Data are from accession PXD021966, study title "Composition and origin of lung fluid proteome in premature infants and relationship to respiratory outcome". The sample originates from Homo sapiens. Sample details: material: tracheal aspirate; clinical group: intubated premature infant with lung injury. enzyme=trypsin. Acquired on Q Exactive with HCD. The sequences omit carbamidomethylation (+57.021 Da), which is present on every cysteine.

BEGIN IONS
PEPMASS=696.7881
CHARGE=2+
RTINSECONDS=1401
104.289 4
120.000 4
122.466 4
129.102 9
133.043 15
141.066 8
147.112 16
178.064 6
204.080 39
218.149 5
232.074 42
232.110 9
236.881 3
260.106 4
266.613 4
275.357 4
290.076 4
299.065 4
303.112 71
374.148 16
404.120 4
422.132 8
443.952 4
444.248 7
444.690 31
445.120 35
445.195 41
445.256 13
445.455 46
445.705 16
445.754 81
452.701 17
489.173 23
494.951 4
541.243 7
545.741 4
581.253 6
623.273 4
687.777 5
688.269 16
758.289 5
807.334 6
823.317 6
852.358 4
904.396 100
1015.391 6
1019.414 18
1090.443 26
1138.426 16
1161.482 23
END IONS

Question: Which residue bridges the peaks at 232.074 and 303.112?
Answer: The step is 71.038; alanine (A) has residue mass 71.037 and matches it.

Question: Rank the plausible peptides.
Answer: {"CAAADPHECYAK": "99%"}

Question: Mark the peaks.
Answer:
129.102 y1-H2O
133.043 a1
147.112 y1
204.080 a2
218.149 y2
232.074 b2
303.112 b3
374.148 b4
452.701 y7 2+
489.173 b5
541.243 y4
581.253 y10 2+
687.777 parent-H2O 2+
688.269 parent-NH3 2+
758.289 internal PHECYA
904.396 y7
1019.414 y8